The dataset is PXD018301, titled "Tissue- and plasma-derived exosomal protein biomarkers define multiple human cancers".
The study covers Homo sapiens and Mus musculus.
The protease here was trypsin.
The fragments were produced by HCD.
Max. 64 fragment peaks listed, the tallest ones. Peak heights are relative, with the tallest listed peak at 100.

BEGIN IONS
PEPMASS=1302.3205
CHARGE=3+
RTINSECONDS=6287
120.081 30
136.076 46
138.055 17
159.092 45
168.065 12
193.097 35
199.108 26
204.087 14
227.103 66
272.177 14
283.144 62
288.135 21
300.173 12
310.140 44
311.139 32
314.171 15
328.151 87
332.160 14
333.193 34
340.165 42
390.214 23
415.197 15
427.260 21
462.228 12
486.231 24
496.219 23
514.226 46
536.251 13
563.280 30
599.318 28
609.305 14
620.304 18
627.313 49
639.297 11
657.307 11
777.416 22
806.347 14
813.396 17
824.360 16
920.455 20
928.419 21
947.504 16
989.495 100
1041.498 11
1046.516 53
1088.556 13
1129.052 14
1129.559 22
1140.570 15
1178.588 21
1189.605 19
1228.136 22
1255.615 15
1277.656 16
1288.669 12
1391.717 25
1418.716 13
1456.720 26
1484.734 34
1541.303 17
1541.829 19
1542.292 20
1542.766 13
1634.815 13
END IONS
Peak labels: y2 at 333.19, y3 at 462.23, y4 at 563.28, y6 at 777.42, y8 at 989.50, y9 at 1088.56, y10 at 1189.61, y11 at 1288.67, y15^2+ at 920.46, y20^2+ at 1129.05, y21^2+ at 1178.59, y22^2+ at 1228.14, y23^2+ at 1277.66, y25^2+ at 1391.72, y26^2+ at 1484.73, y27^2+ at 1541.30, b2 at 311.14, b6 at 824.36, b6-18 at 806.35, a2 at 283.14, internal-PET-18 at 310.14, internal-PET at 328.15, internal-IWD at 415.20, internal-PETW at 514.23, internal-PETWI at 627.31, internal-PDTITE at 657.31, internal-PETWIW at 813.40, immonium F at 120.08, immonium Y at 136.08, immonium W at 159.09, y20^2+ isotope at 1129.56
Leading candidate: YFPETWIWDLVVVSSSGVH(+57.02)EVEVTVPDTITEWK, probability 0.30; else YFPETWIWDLVVVSSSGVHEVE(+57.02)VTVPDTITEWK, probability 0.30; else YFPETWIWDLVVVSSSGVHE(+57.02)VEVTVPDTITEWK, probability 0.15; else other, probability 0.25